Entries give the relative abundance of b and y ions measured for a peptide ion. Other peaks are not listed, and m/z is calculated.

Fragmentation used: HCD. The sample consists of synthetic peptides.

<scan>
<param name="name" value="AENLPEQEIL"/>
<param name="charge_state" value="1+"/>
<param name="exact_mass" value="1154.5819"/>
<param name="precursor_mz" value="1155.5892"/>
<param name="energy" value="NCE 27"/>
<data>
  <ion mz="201.087" intensity="30" ann="b2"/>
  <ion mz="315.130" intensity="250" ann="b3"/>
  <ion mz="428.214" intensity="150" ann="b4"/>
  <ion mz="502.287" intensity="50" ann="y4"/>
  <ion mz="525.267" intensity="40" ann="b5"/>
  <ion mz="654.309" intensity="60" ann="b6"/>
  <ion mz="728.383" intensity="1000" ann="y6"/>
  <ion mz="782.368" intensity="120" ann="b7"/>
  <ion mz="841.467" intensity="90" ann="y7"/>
  <ion mz="911.411" intensity="360" ann="b8"/>
  <ion mz="955.509" intensity="10" ann="y8"/>
  <ion mz="1024.495" intensity="240" ann="b9"/>
</data>
</scan>

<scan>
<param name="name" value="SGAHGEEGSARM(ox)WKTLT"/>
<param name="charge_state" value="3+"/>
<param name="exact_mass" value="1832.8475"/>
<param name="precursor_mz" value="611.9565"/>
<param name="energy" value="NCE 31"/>
<data>
  <ion mz="120.066" intensity="210" ann="y1"/>
  <ion mz="145.061" intensity="130" ann="b2"/>
  <ion mz="216.098" intensity="90" ann="b3"/>
  <ion mz="233.150" intensity="360" ann="y2"/>
  <ion mz="334.197" intensity="80" ann="y3"/>
  <ion mz="353.157" intensity="600" ann="b4"/>
  <ion mz="410.178" intensity="150" ann="b5"/>
  <ion mz="462.292" intensity="60" ann="y4"/>
  <ion mz="511.776" intensity="30" ann="y8^2"/>
  <ion mz="520.231" intensity="200" ann="b11^2"/>
  <ion mz="539.221" intensity="120" ann="b6"/>
  <ion mz="555.292" intensity="40" ann="y9^2"/>
  <ion mz="583.803" intensity="120" ann="y10^2"/>
  <ion mz="593.749" intensity="130" ann="b12^2"/>
  <ion mz="648.324" intensity="80" ann="y11^2"/>
  <ion mz="686.789" intensity="330" ann="b13^2"/>
  <ion mz="712.846" intensity="40" ann="y12^2"/>
  <ion mz="741.356" intensity="650" ann="y13^2"/>
  <ion mz="750.836" intensity="1000" ann="b14^2"/>
  <ion mz="801.360" intensity="300" ann="b15^2"/>
  <ion mz="809.886" intensity="170" ann="y14^2"/>
  <ion mz="857.902" intensity="60" ann="b16^2"/>
</data>
</scan>

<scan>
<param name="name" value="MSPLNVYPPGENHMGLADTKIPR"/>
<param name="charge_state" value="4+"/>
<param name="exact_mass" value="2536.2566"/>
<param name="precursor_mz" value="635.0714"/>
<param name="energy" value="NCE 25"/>
<data>
  <ion mz="219.080" intensity="62" ann="b2"/>
  <ion mz="307.703" intensity="250" ann="y5^2"/>
  <ion mz="385.256" intensity="21" ann="y3"/>
  <ion mz="429.217" intensity="42" ann="b4"/>
  <ion mz="543.260" intensity="21" ann="b5"/>
  <ion mz="545.947" intensity="42" ann="y15^3"/>
  <ion mz="551.308" intensity="21" ann="y10^2"/>
  <ion mz="578.298" intensity="1000" ann="y16^3"/>
  <ion mz="632.653" intensity="500" ann="y17^3"/>
  <ion mz="642.328" intensity="188" ann="b6"/>
  <ion mz="703.690" intensity="62" ann="y19^3"/>
  <ion mz="773.735" intensity="125" ann="y21^3"/>
  <ion mz="802.746" intensity="21" ann="y22^3"/>
  <ion mz="805.391" intensity="42" ann="b7"/>
  <ion mz="818.417" intensity="333" ann="y15^2"/>
  <ion mz="866.944" intensity="562" ann="y16^2"/>
  <ion mz="948.475" intensity="146" ann="y17^2"/>
</data>
</scan>

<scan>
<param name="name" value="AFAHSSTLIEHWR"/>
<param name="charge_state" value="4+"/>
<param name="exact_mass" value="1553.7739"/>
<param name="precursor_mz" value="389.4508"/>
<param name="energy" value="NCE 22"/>
<data>
  <ion mz="175.119" intensity="30" ann="y1"/>
  <ion mz="219.113" intensity="120" ann="b2"/>
  <ion mz="249.632" intensity="60" ann="y3^2"/>
  <ion mz="314.154" intensity="20" ann="y4^2"/>
  <ion mz="361.198" intensity="100" ann="y2"/>
  <ion mz="370.696" intensity="70" ann="y5^2"/>
  <ion mz="422.551" intensity="460" ann="y10^3"/>
  <ion mz="427.238" intensity="30" ann="y6^2"/>
  <ion mz="446.230" intensity="1000" ann="y11^3"/>
  <ion mz="477.761" intensity="50" ann="y7^2"/>
  <ion mz="495.253" intensity="970" ann="y12^3"/>
  <ion mz="498.257" intensity="140" ann="y3"/>
  <ion mz="521.277" intensity="80" ann="y8^2"/>
  <ion mz="564.793" intensity="310" ann="y9^2"/>
  <ion mz="627.300" intensity="220" ann="y4"/>
  <ion mz="633.323" intensity="80" ann="y10^2"/>
  <ion mz="740.384" intensity="100" ann="y5"/>
</data>
</scan>

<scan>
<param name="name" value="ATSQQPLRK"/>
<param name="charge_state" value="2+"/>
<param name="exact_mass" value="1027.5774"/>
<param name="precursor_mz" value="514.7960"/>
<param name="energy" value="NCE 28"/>
<data>
  <ion mz="147.113" intensity="375" ann="y1"/>
  <ion mz="173.092" intensity="307" ann="b2"/>
  <ion mz="303.214" intensity="102" ann="y2"/>
  <ion mz="385.238" intensity="102" ann="y6^2"/>
  <ion mz="388.183" intensity="80" ann="b4"/>
  <ion mz="416.298" intensity="45" ann="y3"/>
  <ion mz="428.754" intensity="636" ann="y7^2"/>
  <ion mz="479.277" intensity="352" ann="y8^2"/>
  <ion mz="513.351" intensity="1000" ann="y4"/>
  <ion mz="516.241" intensity="125" ann="b5"/>
  <ion mz="641.409" intensity="352" ann="y5"/>
  <ion mz="769.468" intensity="193" ann="y6"/>
  <ion mz="856.500" intensity="466" ann="y7"/>
  <ion mz="882.479" intensity="148" ann="b8"/>
</data>
</scan>

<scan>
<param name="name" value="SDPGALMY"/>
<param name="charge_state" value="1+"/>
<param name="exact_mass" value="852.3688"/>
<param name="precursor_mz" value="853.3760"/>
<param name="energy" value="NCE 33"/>
<data>
  <ion mz="182.081" intensity="60" ann="y1"/>
  <ion mz="203.066" intensity="40" ann="b2"/>
  <ion mz="300.119" intensity="30" ann="b3"/>
  <ion mz="313.122" intensity="210" ann="y2"/>
  <ion mz="357.140" intensity="160" ann="b4"/>
  <ion mz="426.206" intensity="60" ann="y3"/>
  <ion mz="428.178" intensity="940" ann="b5"/>
  <ion mz="541.262" intensity="1000" ann="b6"/>
  <ion mz="651.317" intensity="500" ann="y6"/>
  <ion mz="672.302" intensity="280" ann="b7"/>
</data>
</scan>

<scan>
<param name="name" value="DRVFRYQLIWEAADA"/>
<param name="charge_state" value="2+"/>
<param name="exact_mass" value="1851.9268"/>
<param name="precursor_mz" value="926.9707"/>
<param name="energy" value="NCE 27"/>
<data>
  <ion mz="753.896" intensity="167" ann="b11^2"/>
  <ion mz="789.415" intensity="56" ann="b12^2"/>
  <ion mz="824.933" intensity="111" ann="b13^2"/>
  <ion mz="869.457" intensity="444" ann="y14^2"/>
  <ion mz="882.447" intensity="1000" ann="b14^2"/>
</data>
</scan>

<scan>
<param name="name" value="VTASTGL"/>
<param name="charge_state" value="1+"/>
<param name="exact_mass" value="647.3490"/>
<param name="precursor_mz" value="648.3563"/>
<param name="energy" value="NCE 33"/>
<data>
  <ion mz="132.102" intensity="150" ann="y1"/>
  <ion mz="189.123" intensity="700" ann="y2"/>
  <ion mz="201.123" intensity="1000" ann="b2"/>
  <ion mz="272.160" intensity="633" ann="b3"/>
  <ion mz="290.171" intensity="767" ann="y3"/>
  <ion mz="359.193" intensity="683" ann="b4"/>
  <ion mz="377.203" intensity="300" ann="y4"/>
  <ion mz="448.240" intensity="117" ann="y5"/>
  <ion mz="549.288" intensity="117" ann="y6"/>
</data>
</scan>

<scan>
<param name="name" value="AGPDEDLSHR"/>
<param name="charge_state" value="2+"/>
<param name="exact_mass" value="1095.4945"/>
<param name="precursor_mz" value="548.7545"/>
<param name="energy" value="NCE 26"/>
<data>
  <ion mz="129.066" intensity="20" ann="b2"/>
  <ion mz="175.119" intensity="50" ann="y1"/>
  <ion mz="226.119" intensity="10" ann="b3"/>
  <ion mz="312.178" intensity="30" ann="y2"/>
  <ion mz="341.146" intensity="40" ann="b4"/>
  <ion mz="399.210" intensity="90" ann="y3"/>
  <ion mz="470.188" intensity="20" ann="b5"/>
  <ion mz="484.725" intensity="1000" ann="y8^2"/>
  <ion mz="512.294" intensity="80" ann="y4"/>
  <ion mz="513.236" intensity="430" ann="y9^2"/>
  <ion mz="585.215" intensity="30" ann="b6"/>
  <ion mz="627.321" intensity="120" ann="y5"/>
  <ion mz="698.299" intensity="20" ann="b7"/>
  <ion mz="756.363" intensity="120" ann="y6"/>
  <ion mz="871.390" intensity="100" ann="y7"/>
  <ion mz="922.390" intensity="20" ann="b9"/>
  <ion mz="968.443" intensity="40" ann="y8"/>
</data>
</scan>

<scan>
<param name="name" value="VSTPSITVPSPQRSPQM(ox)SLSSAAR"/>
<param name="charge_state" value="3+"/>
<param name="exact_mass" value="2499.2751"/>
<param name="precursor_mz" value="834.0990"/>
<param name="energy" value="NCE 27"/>
<data>
  <ion mz="187.108" intensity="10" ann="b2"/>
  <ion mz="766.386" intensity="230" ann="y14^2"/>
  <ion mz="809.902" intensity="20" ann="y15^2"/>
  <ion mz="858.428" intensity="1000" ann="y16^2"/>
  <ion mz="907.963" intensity="130" ann="y17^2"/>
  <ion mz="958.486" intensity="340" ann="y18^2"/>
  <ion mz="1015.028" intensity="60" ann="y19^2"/>
  <ion mz="1058.544" intensity="60" ann="y20^2"/>
  <ion mz="1107.071" intensity="210" ann="y21^2"/>
  <ion mz="1157.595" intensity="20" ann="y22^2"/>
  <ion mz="1201.111" intensity="20" ann="y23^2"/>
</data>
</scan>